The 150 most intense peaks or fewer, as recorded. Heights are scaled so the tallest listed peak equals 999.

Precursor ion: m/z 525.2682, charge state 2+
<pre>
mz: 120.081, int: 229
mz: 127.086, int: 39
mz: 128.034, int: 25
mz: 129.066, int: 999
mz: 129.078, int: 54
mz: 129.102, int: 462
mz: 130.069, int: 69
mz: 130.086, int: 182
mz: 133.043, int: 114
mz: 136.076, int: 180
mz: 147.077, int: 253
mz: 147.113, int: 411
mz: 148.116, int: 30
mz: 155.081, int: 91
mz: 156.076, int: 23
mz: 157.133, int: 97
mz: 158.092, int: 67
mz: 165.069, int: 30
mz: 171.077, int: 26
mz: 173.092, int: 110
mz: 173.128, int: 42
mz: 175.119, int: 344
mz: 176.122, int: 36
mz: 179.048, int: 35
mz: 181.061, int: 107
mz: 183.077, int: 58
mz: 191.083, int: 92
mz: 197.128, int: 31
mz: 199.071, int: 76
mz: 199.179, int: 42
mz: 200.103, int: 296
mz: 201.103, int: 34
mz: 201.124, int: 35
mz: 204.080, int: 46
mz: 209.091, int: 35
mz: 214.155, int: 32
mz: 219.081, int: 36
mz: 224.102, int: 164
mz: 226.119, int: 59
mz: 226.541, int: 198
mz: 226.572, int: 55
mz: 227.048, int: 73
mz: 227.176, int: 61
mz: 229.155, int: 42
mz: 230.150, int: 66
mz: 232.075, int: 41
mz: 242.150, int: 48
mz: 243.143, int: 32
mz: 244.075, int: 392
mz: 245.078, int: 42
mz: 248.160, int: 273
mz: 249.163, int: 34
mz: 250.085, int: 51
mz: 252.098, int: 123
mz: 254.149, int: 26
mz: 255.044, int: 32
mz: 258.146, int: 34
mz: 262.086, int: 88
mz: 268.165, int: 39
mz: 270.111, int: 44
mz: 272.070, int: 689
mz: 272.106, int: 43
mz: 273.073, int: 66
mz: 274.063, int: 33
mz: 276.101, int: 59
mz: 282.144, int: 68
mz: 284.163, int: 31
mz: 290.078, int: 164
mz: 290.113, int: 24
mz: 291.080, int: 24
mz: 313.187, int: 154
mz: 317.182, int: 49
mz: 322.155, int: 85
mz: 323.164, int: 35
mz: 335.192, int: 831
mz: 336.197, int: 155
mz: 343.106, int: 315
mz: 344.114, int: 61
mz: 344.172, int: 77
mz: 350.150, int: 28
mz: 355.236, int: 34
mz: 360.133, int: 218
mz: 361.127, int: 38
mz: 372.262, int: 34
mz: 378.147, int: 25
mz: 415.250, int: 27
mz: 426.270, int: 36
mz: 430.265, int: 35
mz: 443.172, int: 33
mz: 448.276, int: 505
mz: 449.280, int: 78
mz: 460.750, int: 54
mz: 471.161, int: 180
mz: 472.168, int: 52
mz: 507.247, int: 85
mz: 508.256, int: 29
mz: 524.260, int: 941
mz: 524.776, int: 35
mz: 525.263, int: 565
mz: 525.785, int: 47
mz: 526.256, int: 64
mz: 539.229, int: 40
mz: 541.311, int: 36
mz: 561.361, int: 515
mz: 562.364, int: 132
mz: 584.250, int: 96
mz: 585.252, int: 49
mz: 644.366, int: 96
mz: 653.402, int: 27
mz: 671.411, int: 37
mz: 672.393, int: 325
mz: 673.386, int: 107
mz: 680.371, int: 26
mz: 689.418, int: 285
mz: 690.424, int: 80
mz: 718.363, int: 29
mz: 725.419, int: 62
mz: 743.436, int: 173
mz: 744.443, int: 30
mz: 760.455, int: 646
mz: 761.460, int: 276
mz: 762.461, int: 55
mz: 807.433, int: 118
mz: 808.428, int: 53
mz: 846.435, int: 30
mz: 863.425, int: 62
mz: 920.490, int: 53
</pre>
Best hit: EC[+57.0215]AQLLSTK
ID confidence: near certain, 99%
Competing matches: none found
Calculated monoisotopic mass: 1048.5223 Da
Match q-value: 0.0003
Protein match: Peptidase M55 (CBS1_07985, A0ABX5QTF9)
Protein positions: 200-208
Residues the ladder does not order: none
Annotation:
129.102 y1-H2O
130.086 y1-NH3
133.043 imm(C(cam))
147.113 y1
148.116 y1 iso1
173.128 internal LS-CO
199.179 internal LL-CO
200.103 internal AQ
201.124 internal LS
204.080 internal C[+57.0215]A-CO
214.155 internal QL-CO
227.176 internal LL
230.150 y2-H2O
232.075 internal C[+57.0215]A
242.150 internal QL
248.160 y2
249.163 y2 iso1
262.086 a2
272.070 b2-H2O
273.073 b2-H2O iso1
290.078 b2
291.080 b2 iso1
313.187 internal AQL
317.182 y3-H2O
335.192 y3
336.197 y3 iso1
343.106 b3-H2O
355.236 internal QLL
360.133 internal C[+57.0215]AQ
426.270 internal AQLL
430.265 y4-H2O
448.276 y4
449.280 y4 iso1
460.750 y8++
471.161 b4-H2O
472.168 b4-H2O iso1
561.361 y5
562.364 y5 iso1
584.250 b5-H2O
585.252 b5-H2O iso1
671.411 y6-H2O
672.393 y6-NH3
689.418 y6
690.424 y6 iso1
743.436 y7-NH3
744.443 y7-NH3 iso1
760.455 y7
761.460 y7 iso1
762.461 y7 iso2
920.490 y8

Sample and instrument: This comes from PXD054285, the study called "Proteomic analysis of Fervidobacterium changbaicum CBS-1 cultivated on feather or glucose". The sample was obtained from Fervidobacterium changbaicum. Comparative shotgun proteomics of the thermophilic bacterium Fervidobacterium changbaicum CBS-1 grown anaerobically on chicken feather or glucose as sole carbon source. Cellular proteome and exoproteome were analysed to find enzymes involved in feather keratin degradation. Sample details: strain: CBS-1; genome: CP026721. Enzyme used for proteolysis: trypsin. Instrument of acquisition: Orbitrap Exploris 480.